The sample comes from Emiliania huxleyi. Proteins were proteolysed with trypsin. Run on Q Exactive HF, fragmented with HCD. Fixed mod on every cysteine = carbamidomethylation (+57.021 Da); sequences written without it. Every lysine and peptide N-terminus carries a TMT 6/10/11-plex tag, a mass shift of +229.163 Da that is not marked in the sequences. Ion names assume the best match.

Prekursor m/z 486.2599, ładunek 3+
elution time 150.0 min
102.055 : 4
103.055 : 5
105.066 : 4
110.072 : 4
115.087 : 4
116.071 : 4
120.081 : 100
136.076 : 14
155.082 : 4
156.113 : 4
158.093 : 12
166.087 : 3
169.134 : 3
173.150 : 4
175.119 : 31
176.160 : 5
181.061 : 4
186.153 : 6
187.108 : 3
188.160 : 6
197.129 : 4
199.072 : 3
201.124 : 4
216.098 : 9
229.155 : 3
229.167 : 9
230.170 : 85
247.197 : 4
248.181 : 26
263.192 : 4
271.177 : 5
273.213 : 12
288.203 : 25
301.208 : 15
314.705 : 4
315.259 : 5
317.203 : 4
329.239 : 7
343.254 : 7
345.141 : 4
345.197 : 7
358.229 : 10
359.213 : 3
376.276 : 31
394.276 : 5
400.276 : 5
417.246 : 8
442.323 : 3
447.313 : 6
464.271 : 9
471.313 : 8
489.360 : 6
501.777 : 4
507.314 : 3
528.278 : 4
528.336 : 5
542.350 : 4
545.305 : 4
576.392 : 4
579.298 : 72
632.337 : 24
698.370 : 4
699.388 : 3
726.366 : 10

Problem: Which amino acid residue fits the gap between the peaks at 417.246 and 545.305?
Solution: gap=128.059; residue=glutamine (Q); residue mass=128.059

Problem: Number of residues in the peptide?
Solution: Residue count: 10.

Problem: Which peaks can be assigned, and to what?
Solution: 175.119 [y1 +R], 288.203 [y2 +L], 417.246 [y3 +E], 545.305 [y4 +Q], 632.337 [y5 +S], 301.208 [b1 +A], 464.271 [b2 +Y], 579.298 [b3 +D], 726.366 [b4 +F], 158.093 [y1-17], 271.177 [y2-17], 528.278 [y4-17], 273.213 [a1], 698.370 [a4], 187.108 [internal VS], 216.098 [internal SQ], 345.141 [internal SQE], 102.055 [E immonium], 120.081 [F immonium], 136.076 [Y immonium], 230.170 [cleaved tag]

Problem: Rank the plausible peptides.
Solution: AYDFVSQELR - 99%

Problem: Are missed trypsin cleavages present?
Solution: No, none.

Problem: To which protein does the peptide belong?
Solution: Photosystem II D2 protein (psbD, Q4G395), residues 294 to 303.